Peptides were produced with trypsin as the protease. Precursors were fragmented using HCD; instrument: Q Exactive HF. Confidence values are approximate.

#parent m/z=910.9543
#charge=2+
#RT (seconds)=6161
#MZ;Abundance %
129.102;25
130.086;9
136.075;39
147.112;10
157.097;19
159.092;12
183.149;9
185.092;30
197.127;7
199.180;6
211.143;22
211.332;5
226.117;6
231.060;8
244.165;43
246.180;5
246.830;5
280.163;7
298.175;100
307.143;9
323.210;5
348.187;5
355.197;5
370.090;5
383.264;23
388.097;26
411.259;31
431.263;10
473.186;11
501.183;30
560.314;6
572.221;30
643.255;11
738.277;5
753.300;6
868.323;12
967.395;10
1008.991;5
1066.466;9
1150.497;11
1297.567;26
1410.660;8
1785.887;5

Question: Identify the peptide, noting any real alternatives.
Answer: SPLIIFSDC(+57.02)DLENAVK [99%]

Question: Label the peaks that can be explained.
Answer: 129.102 (y1-H2O), 130.086 (y1-NH3), 147.112 (y1), 157.097 (a2), 183.149 (internal PL-CO), 185.092 (b2), 211.143 (internal PL), 246.180 (y2), 280.163 (b3-H2O), 298.175 (b3), 383.264 (a4), 411.259 (b4), 431.263 (y4), 1150.497 (y10), 1297.567 (y11), 1410.660 (y12)

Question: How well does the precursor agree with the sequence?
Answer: The calculated m/z is 910.9586, so the error is -4.7 ppm.

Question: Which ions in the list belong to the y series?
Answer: y1, y2, y4, y10, y11 and y12.

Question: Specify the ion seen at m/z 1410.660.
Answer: m/z 1410.660 is identified as y12, representing the last 12 residues (IFSDCDLENAVK), charge 1+.